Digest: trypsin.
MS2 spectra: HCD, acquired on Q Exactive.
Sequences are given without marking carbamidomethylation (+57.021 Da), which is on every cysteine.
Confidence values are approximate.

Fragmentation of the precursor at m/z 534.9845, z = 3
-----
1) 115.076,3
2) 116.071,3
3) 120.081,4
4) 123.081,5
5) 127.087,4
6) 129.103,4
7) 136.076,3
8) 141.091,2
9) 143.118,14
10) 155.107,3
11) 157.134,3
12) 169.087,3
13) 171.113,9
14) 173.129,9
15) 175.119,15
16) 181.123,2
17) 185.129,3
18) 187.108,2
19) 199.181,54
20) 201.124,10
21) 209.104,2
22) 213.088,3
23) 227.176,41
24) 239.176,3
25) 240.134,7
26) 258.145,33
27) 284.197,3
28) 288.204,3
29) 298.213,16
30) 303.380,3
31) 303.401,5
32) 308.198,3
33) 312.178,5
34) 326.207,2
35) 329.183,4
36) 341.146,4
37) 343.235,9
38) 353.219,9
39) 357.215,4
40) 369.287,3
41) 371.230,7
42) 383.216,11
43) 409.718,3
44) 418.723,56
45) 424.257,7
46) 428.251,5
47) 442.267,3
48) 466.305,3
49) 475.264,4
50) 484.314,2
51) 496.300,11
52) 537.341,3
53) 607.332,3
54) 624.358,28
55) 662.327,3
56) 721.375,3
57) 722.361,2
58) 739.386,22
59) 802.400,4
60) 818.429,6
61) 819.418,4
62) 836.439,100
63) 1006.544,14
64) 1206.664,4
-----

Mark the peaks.
int(AV-CO) 143.118 | int(LA-CO) 157.134 | int(AV) 171.113 | int(SL-CO) 173.129 | y1 175.119 | int(LA) 185.129 | int(VS) 187.108 | a2 199.181 | int(SL) 201.124 | int(AH) 209.104 | int(PD) 213.088 | b2 227.176 | int(AVS-H2O) 240.134 | int(AVS) 258.145 | int(LAV) 284.197 | b3 298.213 | y2 312.178 | int(PDQ) 341.146 | int(VSLG) 357.215 | int(LAVS) 371.230 | y3 383.216 | y7-H2O(2+) 409.718 | y7(2+) 418.723 | b5-H2O 466.305 | y8(2+) 475.264 | b5 484.314 | y4 496.300 | y5-NH3 607.332 | y5 624.358 | int(PDQIAH) 662.327 | y6-H2O 721.375 | y6-NH3 722.361 | y6 739.386 | y7-H2O 818.429 | y7-NH3 819.418 | y7 836.439 | y9 1006.544 | y11 1206.664

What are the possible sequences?
LLAVSLGLPDQIAHR
How sure: high, 99%
Next best: none in contention

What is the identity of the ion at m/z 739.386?
That peak, m/z 739.386, is y6: the last 6 residues (DQIAHR), charge 1+.

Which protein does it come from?
GMP synthase [glutamine-hydrolyzing] subunit B (guaA_1, A0A2L1C854), residues 171 to 185.

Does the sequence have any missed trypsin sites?
None present.